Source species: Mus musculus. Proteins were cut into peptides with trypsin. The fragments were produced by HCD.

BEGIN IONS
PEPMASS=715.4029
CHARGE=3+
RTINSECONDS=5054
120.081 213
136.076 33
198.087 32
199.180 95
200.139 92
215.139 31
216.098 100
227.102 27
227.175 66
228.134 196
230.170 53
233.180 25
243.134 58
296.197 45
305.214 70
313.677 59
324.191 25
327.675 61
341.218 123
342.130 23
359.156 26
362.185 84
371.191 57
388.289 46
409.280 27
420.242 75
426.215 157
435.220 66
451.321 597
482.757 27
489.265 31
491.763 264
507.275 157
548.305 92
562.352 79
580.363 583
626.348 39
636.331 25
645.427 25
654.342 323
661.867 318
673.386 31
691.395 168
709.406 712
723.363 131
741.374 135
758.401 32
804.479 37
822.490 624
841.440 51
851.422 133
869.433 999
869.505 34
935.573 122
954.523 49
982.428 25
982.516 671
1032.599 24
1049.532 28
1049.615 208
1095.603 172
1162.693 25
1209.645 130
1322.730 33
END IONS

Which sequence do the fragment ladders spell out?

The neutral mass calculated from the precursor m/z 715.4029 and charge 3+ is 2143.187 Da.

Beginning at water plus a proton (19.018), read the y ions from the C-terminus:
y1 451.321: +432.303 = K(+304.21)
y2 580.363: +129.042 = E
y3 709.406: +129.043 = E
y4 822.490: +113.084 = L/I
y5 935.573: +113.083 = L/I
y6 1049.615: +114.042 = N
y7 1162.693: +113.078 = L/I
The last y ion falls 981.50 short of MH+, which corresponds to a gap (residues unknown)

From the N-terminus, the b series, with one proton (1.007) as its origin:
b1 420.242: +419.235 = D with the terminal +304.21
b2 507.275: +87.033 = S
b3 654.342: +147.067 = F
b4 741.374: +87.032 = S
b5 869.433: +128.059 = Q
b6 982.516: +113.083 = L/I
b7 1095.603: +113.087 = L/I
b8 1209.645: +114.042 = N
b9 1322.730: +113.085 = L/I

The peptide that matches is [TMTpro]-DSFSQLINLLEEK[TMTpro], with a calculated mass of 2143.202 Da. The mass differences alone cannot distinguish L from I.

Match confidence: 90%
Matched peaks: 869.433 [b5], 709.406 [y3], 982.516 [b6], 822.490 [y4], 451.321 [y1], 580.363 [y2], 654.342 [b3], 120.081 [imm F], 1049.615 [y6], 228.134 [int IN], 1095.603 [b7], 691.395 [y3-H2O], 507.275 [b2], 741.374 [b4], 851.422 [b5-H2O], 723.363 [b4-H2O], 1209.645 [b8], 341.218 [int LIN], 935.573 [y5], 216.098 [int SQ], 199.180 [int LI-CO], 200.139 [int IN-CO], 562.352 [y2-H2O], 420.242 [b1], 305.214 [whole tag], 227.175 [int LI], 243.134 [int LE], 841.440 [a5], 954.523 [a6], 626.348 [a3], 804.479 [y4-H2O], 1322.730 [b9], 198.087 [int SQ-H2O], 489.265 [b2-H2O], 215.139 [int LE-CO], 636.331 [b3-H2O], 1162.693 [y7], 1032.599 [y6-NH3]